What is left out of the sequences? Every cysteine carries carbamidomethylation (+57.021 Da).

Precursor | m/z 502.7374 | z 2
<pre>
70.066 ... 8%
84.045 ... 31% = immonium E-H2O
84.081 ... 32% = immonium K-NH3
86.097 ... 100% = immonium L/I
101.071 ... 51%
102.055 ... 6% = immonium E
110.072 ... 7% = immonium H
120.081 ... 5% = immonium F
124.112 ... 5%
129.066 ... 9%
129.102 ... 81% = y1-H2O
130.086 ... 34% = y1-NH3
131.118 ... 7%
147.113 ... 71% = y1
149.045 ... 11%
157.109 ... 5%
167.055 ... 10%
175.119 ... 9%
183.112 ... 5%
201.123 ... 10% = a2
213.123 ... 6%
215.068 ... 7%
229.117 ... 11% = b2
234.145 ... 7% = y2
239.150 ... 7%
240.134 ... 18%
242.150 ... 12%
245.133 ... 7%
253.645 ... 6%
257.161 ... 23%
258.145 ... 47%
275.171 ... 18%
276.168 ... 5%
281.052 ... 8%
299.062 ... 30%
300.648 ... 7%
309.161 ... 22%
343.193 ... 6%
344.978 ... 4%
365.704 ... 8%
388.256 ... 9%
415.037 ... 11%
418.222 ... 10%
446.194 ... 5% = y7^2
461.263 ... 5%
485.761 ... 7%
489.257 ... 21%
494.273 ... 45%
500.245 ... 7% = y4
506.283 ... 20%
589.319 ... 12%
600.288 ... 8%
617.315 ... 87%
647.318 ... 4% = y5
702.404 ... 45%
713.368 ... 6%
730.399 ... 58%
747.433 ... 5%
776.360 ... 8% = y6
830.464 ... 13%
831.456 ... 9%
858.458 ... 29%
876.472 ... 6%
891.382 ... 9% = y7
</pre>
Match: LDEFHESK, 99%
Modifications: none
Molecular formula: C44H65N11O16
Monoisotopic mass: 1003.4611 Da
Precursor error: -0.8 ppm
Share of listed intensity explained: 36%
Bonds covered: 6 of 7
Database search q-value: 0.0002
Protein match: Glycerol-3-phosphate O-acyltransferase (GPAT, D7FWA5)
Location: 207-214
Taxon: Ectocarpus siliculosus
Residues the ladder does not order: H5-E6

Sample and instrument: Organism of origin: Ectocarpus siliculosus. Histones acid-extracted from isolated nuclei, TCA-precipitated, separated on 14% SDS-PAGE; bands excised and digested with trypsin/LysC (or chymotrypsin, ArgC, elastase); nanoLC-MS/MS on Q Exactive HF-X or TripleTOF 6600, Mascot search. Digestion protease: trypsin. Spectra from Q Exactive HF-X, fragmentation method HCD.